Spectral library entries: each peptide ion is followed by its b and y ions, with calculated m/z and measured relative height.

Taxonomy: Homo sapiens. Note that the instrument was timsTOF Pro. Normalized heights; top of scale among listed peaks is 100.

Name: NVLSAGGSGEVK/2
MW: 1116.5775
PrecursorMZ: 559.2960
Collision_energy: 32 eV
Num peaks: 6
327.2027 57 b3+
599.3148 63 b7+
686.3468 66 b8+
704.3574 20 y8+
791.3893 100 y9+
904.4734 73 y10+

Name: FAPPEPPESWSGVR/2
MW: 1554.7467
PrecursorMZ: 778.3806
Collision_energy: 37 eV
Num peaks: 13
316.1656 56 b3+
331.2088 65 y3+
413.2183 50 b4+
542.2609 29 b5+
604.3202 40 y5+
639.3137 84 b6+
691.3522 54 y6+
820.3948 58 y7+
917.4476 91 y8+
1014.5003 100 y9+
1143.5430 40 y10+
1240.5957 42 y11+
1337.6484 44 y12+

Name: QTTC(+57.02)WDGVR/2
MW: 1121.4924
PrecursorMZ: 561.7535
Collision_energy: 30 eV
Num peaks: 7
331.1612 34 b3+
331.2088 15 y3+
446.2358 22 y4+
632.3151 100 y5+
792.3458 29 y6+
893.3934 22 y7+
994.4411 22 y8+

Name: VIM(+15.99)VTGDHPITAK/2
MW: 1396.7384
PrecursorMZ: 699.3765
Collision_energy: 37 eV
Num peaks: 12
319.1976 100 y3+
360.1952 60 b3+
529.3344 46 y5+
560.3112 43 b5+
666.3933 43 y6+
732.3597 30 b7+
781.4203 12 y7+
838.4418 34 y8+
869.4186 43 b8+
939.4894 35 y9+
1038.5579 55 y10+
1185.5933 36 y11+

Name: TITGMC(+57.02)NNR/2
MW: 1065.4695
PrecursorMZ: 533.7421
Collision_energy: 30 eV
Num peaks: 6
316.1867 100 b3+
403.2048 25 y3+
563.2355 15 y4+
694.2759 11 y5+
751.2974 50 y6+
852.3451 63 y7+

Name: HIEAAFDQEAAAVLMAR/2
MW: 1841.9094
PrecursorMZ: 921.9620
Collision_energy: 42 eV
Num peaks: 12
380.1928 89 b3+
490.2806 58 y4+
522.2671 100 b5+
589.3490 97 y5+
660.3862 60 y6+
669.3355 34 b6+
931.5030 14 y9+
1041.4636 15 b9+
1059.5615 67 y10+
1174.5885 40 y11+
1183.5378 33 b11+
1463.7311 38 y14+

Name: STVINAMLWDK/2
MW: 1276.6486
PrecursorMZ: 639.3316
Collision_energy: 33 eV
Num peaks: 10
448.2191 67 y3+
515.2824 100 b5+
561.3031 85 y4+
586.3195 43 b6+
692.3436 74 y5+
763.3807 60 y6+
877.4236 73 y7+
990.5077 91 y8+
1089.5762 67 y9+
1190.6238 56 y10+

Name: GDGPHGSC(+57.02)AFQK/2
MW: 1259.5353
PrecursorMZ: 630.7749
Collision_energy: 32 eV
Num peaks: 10
493.2769 40 y4+
521.2103 35 b6+
608.2423 50 b7+
740.3396 21 y6+
768.2729 65 b8+
797.3610 100 y7+
839.3101 40 b9+
934.4200 41 y8+
986.3785 28 b10+
1114.4370 31 b11+

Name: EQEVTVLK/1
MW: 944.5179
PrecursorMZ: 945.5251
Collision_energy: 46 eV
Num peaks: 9
260.1969 100 y2+
359.2653 66 y3+
387.1510 43 b3+
460.3130 73 y4+
486.2195 93 b4+
559.3813 64 y5+
587.2672 86 b5+
686.3356 35 b6+
799.4196 50 b7+

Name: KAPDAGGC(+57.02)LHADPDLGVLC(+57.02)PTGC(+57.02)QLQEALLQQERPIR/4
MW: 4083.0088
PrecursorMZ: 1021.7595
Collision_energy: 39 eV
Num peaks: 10
412.2191 58 b4+
597.2720 66 b12++
703.3119 57 b14++
870.4138 38 b9+
894.4409 60 b18++
1022.9826 100 b20++
1069.0627 68 y18++
1193.5367 45 b12+
1205.6201 52 y20++
1255.1543 92 y21++

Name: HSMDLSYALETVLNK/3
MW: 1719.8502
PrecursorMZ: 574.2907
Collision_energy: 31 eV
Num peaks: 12
261.1557 45 y2+
356.1387 36 b3+
471.1656 100 b4+
574.3559 41 y5+
584.2497 26 b5+
671.2817 49 b6+
703.3985 71 y6+
816.4825 48 y7+
834.3451 55 b7+
887.5197 48 y8+
905.3822 59 b8+
1248.5565 25 b11+

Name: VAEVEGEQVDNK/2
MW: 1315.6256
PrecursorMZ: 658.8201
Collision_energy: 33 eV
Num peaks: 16
300.1554 39 b3+
376.1827 40 y3+
399.2238 61 b4+
475.2511 28 y4+
528.2664 36 b5+
585.2878 12 b6+
603.3097 61 y5+
714.3304 45 b7+
732.3522 23 y6+
789.3737 53 y7+
842.3890 7 b8+
918.4163 31 y8+
941.4575 3 b9+
1017.4847 100 y9+
1146.5273 44 y10+
1217.5645 27 y11+